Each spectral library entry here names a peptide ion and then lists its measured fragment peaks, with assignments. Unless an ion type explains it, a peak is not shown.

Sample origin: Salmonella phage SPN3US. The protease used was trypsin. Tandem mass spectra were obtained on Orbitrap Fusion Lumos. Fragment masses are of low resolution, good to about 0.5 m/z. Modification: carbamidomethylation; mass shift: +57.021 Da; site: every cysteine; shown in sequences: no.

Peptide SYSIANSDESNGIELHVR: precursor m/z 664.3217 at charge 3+
#1 110.0 <10> [imm H]
#2 136.0 <25> [imm Y]
#3 157.1 <7> [y1-H2O]
#4 175.1 <20> [y1]
#5 223.1 <100> [a2]
#6 233.1 <3> [b2-H2O]
#7 251.1 <28> [b2]
#8 256.2 <5> [y2-H2O]
#9 274.2 <16> [y2]
#10 320.2 <31> [b3-H2O]
#11 338.1 <15> [b3]
#12 394.2 <3> [y3-NH3]
#13 411.2 <17> [y3]
#14 412.1 <5> [y3 iso1]
#15 524.3 <20> [y4]
#16 525.3 <5> [y4 iso1]
#17 634.9 <3> [y11²⁺]
#18 653.2 <31> [y5]
#19 654.2 <15> [y5 iso1]
#20 766.5 <3> [y6]
#21 823.4 <18> [y7]
#22 824.4 <11> [y7 iso1]
#23 937.5 <12> [y8]
#24 938.4 <7> [y8 iso1]
#25 1024.5 <14> [y9]
Certainty: almost certain

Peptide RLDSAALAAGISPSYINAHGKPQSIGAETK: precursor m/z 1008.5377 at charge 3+
#1 110.1 <61> [imm H]
#2 129.1 <62> [y1-H2O or a1]
#3 136.0 <24> [imm Y]
#4 147.2 <63> [y1]
#5 242.3 <32> [a2]
#6 248.2 <73> [y2]
#7 270.2 <26> [b2]
#8 364.3 <24> [b7²⁺]
#9 385.3 <71> [b3]
#10 386.3 <24> [b3 iso1]
#11 435.3 <34> [b9²⁺]
#12 472.3 <23> [b4]
#13 505.3 <95> [y5]
#14 520.5 <29> [b11²⁺]
#15 526.3 <27> [b5-NH3]
#16 564.0 <57> [b12²⁺]
#17 597.3 <26> [b6-NH3]
#18 614.3 <29> [b6]
#19 618.3 <27> [y6]
#20 688.4 <25> [y7-NH3]
#21 719.4 <26> [y14²⁺ or y21³⁺]
#22 727.5 <48> [b7]
#23 798.4 <50> [b8]
#24 869.5 <48> [b9]
#25 926.5 <74> [b10]
#26 927.6 <33> [b10 iso1]
#27 930.5 <100> [y9]
#28 931.6 <55> [y9 iso1]
#29 949.8 <78> [y18²⁺]
#30 955.3 <27> [b19²⁺]
#31 983.8 <51> [b20²⁺]
#32 1011.6 <30> [a11]
#33 1039.6 <79> [b11]
#34 1047.6 <88> [b21²⁺]
#35 1115.6 <78> [y11]
Certainty: almost certain